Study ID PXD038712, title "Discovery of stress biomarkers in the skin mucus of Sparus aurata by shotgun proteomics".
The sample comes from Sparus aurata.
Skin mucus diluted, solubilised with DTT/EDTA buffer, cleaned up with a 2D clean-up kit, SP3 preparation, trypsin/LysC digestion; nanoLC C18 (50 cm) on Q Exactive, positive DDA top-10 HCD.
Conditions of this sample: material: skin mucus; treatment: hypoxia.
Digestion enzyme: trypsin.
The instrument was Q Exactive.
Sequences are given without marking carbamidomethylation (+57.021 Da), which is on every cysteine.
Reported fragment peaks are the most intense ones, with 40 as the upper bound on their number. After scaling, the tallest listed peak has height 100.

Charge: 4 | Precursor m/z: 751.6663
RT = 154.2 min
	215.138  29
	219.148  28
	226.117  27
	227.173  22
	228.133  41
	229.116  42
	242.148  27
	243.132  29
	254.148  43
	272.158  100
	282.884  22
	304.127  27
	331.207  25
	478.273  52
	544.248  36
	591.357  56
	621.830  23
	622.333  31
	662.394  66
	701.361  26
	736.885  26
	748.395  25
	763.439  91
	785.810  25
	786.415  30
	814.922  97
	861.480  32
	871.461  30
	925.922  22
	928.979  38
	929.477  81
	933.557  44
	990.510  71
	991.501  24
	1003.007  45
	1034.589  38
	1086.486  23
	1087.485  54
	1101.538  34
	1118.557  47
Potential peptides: {"VEPQLVDGHLSHFLGAVGITGLTALFGVR": 0.90}
Matched intensity: 43%; Cleavages seen: 8 of 28; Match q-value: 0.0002; Protein: Prostaglandin reductase 2 (PTGR2, A0A671YVV8); Location: 118-146; Species: Sparus aurata; Order taken from the database: V1-E2, P3-G18, T20-L22, G27-R29
Ion assignments:
	215.138  29 [none]
	219.148  28 [none]
	226.117  27 [none]
	227.173  22 [none]
	228.133  41 [int(GAV)]
	229.116  42 [b2]
	242.148  27 [int(LGA)]
	243.132  29 [none]
	254.148  43 [int(GIT-H2O)]
	272.158  100 [int(GIT)]
	282.884  22 [none]
	304.127  27 [none]
	331.207  25 [y3]
	478.273  52 [y4]
	544.248  36 [none]
	591.357  56 [y5]
	621.830  23 [none]
	622.333  31 [none]
	662.394  66 [y6]
	701.361  26 [none]
	736.885  26 [none]
	748.395  25 [none]
	763.439  91 [y7]
	785.810  25 [none]
	786.415  30 [none]
	814.922  97 [none]
	861.480  32 [none]
	871.461  30 [none]
	925.922  22 [none]
	928.979  38 [b18 2+]
	929.477  81 [b18 2+ isotope]
	933.557  44 [none]
	990.510  71 [none]
	991.501  24 [none]
	1003.007  45 [none]
	1034.589  38 [y10]
	1086.486  23 [none]
	1087.485  54 [none]
	1101.538  34 [none]
	1118.557  47 [none]